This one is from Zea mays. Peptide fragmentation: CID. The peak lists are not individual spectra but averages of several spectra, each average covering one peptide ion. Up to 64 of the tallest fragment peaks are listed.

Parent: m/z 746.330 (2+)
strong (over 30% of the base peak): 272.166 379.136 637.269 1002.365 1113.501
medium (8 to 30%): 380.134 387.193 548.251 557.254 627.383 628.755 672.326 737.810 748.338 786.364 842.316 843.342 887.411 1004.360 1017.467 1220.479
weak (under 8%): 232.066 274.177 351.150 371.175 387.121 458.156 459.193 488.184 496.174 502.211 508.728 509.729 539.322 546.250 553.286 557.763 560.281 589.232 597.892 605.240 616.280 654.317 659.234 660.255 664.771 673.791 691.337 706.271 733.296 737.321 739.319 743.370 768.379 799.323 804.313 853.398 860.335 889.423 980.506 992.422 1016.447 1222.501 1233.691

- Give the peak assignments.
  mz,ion
272.17,y(2) +PR
387.19,y(3) +D
502.21,y(4) +D
672.33,y(6) +GL
786.36,y(7) +N
887.41,y(8) +T
1016.45,y(9) +E
508.73,y(9) 2+
1113.50,y(10) +P
557.25,y(10) 2+
637.27,y(11) 2+ +C[+57.0215]
379.14,b(3) +FAC[+57.0215]
605.24,b(5) +PE
706.27,b(6) +T
1220.48,b(11)
654.32,y(6)-H2O
548.25,y(10)-H2O 2+
628.76,y(11)-NH3 2+
351.15,a(3)
737.32,parent-H2O 2+
737.81,parent-NH3 2+
380.13,b(3) iso1
557.76,y(10) 2+ iso1

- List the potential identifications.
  {"FAC[+57.0215]PETNGLDDPR": 0.99}

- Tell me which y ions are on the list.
  y2, y3, y4, y6, y7, y8, y9, y10 and y11.

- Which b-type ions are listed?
  b3, b5, b6 and b11.

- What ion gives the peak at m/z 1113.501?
  m/z 1113.501 = y(10); the last 10 residues (PETNGLDDPR), charge 1+.